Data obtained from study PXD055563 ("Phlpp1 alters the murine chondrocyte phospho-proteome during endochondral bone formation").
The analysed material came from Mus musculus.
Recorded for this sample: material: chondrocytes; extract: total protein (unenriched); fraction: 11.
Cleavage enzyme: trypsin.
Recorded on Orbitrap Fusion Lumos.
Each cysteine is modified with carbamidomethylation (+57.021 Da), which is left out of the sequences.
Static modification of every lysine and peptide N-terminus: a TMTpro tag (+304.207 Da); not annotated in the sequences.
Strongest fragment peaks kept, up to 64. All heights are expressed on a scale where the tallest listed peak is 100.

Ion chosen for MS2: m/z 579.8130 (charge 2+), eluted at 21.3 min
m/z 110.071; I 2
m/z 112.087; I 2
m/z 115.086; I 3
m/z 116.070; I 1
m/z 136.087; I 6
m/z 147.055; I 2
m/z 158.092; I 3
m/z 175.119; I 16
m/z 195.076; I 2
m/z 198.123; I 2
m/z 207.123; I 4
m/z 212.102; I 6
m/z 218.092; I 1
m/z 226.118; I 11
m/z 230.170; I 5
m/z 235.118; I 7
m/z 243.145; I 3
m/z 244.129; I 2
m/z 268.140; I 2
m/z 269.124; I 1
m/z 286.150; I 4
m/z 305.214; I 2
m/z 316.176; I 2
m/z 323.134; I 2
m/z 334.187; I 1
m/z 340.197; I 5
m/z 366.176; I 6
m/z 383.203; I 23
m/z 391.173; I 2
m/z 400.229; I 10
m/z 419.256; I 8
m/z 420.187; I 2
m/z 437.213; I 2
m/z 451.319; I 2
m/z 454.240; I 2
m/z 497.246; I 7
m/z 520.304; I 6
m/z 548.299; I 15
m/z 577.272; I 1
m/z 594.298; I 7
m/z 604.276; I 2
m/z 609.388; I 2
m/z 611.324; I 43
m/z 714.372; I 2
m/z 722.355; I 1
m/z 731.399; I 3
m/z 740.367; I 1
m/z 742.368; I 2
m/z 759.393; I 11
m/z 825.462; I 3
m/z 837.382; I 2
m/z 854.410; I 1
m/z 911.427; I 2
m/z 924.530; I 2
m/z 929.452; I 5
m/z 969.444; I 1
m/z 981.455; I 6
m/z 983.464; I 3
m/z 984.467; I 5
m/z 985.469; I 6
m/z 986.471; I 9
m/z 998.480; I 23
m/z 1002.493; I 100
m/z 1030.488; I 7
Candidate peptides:
1. NEPNPQR | 99%
Modified residues: only the fixed ones; Backbone bonds with an ion: 4 of 6; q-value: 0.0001; Neutral mass: 1157.611 Da; Order taken from the database: P3-N4, P5-Q6
Peak assignments:
m/z 110.071; I 2; id unassigned
m/z 112.087; I 2; id Imm-R-NH3
m/z 115.086; I 3; id unassigned
m/z 116.070; I 1; id unassigned
m/z 136.087; I 6; id unassigned
m/z 147.055; I 2; id unassigned
m/z 158.092; I 3; id y1-NH3+
m/z 175.119; I 16; id y1+
m/z 195.076; I 2; id unassigned
m/z 198.123; I 2; id unassigned
m/z 207.123; I 4; id unassigned
m/z 212.102; I 6; id unassigned
m/z 218.092; I 1; id unassigned
m/z 226.118; I 11; id unassigned
m/z 230.170; I 5; id unassigned
m/z 235.118; I 7; id unassigned
m/z 243.145; I 3; id unassigned
m/z 244.129; I 2; id unassigned
m/z 268.140; I 2; id unassigned
m/z 269.124; I 1; id unassigned
m/z 286.150; I 4; id y2-NH3+
m/z 305.214; I 2; id intact tag
m/z 316.176; I 2; id unassigned
m/z 323.134; I 2; id unassigned
m/z 334.187; I 1; id unassigned
m/z 340.197; I 5; id unassigned
m/z 366.176; I 6; id unassigned
m/z 383.203; I 23; id y3-NH3+
m/z 391.173; I 2; id unassigned
m/z 400.229; I 10; id y3+
m/z 419.256; I 8; id b1+
m/z 420.187; I 2; id unassigned
m/z 437.213; I 2; id internal PNPQ
m/z 451.319; I 2; id unassigned
m/z 454.240; I 2; id unassigned
m/z 497.246; I 7; id y4-NH3+
m/z 520.304; I 6; id a2+
m/z 548.299; I 15; id b2+
m/z 577.272; I 1; id unassigned
m/z 594.298; I 7; id y5-NH3+
m/z 604.276; I 2; id unassigned
m/z 609.388; I 2; id unassigned
m/z 611.324; I 43; id y5+
m/z 714.372; I 2; id unassigned
m/z 722.355; I 1; id y6-H2O+
m/z 731.399; I 3; id a4+
m/z 740.367; I 1; id y6+
m/z 742.368; I 2; id b4-NH3+
m/z 759.393; I 11; id b4+
m/z 825.462; I 3; id unassigned
m/z 837.382; I 2; id unassigned
m/z 854.410; I 1; id unassigned
m/z 911.427; I 2; id unassigned
m/z 924.530; I 2; id unassigned
m/z 929.452; I 5; id unassigned
m/z 969.444; I 1; id unassigned
m/z 981.455; I 6; id unassigned
m/z 983.464; I 3; id unassigned
m/z 984.467; I 5; id unassigned
m/z 985.469; I 6; id unassigned
m/z 986.471; I 9; id unassigned
m/z 998.480; I 23; id unassigned
m/z 1002.493; I 100; id unassigned
m/z 1030.488; I 7; id unassigned